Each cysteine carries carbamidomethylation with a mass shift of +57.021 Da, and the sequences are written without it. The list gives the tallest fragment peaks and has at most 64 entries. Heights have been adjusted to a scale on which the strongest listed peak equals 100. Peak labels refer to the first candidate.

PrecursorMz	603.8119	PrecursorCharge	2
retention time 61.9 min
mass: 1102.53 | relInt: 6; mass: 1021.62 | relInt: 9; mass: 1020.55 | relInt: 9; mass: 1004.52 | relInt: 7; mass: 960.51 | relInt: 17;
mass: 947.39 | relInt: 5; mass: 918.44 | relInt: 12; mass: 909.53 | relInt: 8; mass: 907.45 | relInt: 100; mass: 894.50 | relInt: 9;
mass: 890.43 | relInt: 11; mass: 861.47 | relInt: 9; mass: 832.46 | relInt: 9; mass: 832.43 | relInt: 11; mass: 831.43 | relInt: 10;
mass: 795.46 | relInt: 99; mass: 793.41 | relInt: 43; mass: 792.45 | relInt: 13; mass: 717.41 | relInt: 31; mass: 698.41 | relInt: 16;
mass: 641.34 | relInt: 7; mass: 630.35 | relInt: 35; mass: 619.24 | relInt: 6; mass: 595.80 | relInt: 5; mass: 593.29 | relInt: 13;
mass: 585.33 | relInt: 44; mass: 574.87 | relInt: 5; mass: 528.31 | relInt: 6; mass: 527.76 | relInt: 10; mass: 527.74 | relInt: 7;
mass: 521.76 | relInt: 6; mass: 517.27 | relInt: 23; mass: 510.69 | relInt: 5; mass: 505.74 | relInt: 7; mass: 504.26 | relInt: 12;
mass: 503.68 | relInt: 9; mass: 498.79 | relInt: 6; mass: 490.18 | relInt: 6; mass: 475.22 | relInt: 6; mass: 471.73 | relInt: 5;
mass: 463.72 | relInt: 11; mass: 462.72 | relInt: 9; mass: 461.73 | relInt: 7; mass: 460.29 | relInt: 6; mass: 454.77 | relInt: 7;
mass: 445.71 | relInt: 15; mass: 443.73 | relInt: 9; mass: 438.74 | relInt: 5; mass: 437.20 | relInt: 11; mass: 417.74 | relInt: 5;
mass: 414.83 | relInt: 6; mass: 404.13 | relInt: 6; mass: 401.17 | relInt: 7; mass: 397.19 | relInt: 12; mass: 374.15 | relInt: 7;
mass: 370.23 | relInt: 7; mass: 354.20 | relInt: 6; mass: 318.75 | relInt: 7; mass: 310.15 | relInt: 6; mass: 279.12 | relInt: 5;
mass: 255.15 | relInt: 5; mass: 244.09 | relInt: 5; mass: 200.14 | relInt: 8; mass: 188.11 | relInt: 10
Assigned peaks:
y4	517.27
y5 +L	630.35
y6 +Y	793.41
y7 +N	907.45
y8 +L	1020.55
y7-NH3	890.43
b3-NH3	397.19
Call: WLNYLEVNR
Conf.: 99%
Next best: none close
Monoisotopic mass: 1205.6193 Da
Matched intensity: 28%
Bonds covered: 5 of 8
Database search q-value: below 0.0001
Protein match: long-chain-fatty-acid--CoA ligase (ACSL4, F1MBW3)
Species: Bos taurus

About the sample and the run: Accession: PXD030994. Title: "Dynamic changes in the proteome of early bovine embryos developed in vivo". The sample was prepared from Bos taurus. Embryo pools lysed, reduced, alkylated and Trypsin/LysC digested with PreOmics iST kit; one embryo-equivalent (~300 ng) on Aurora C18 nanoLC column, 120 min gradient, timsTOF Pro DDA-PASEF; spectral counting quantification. Conditions of this sample: strain: Holstein (donor dams); material: pooled embryos; setting: developed in vivo; time: blastocyst. The digest was prepared with trypsin. MS used: timsTOF Pro.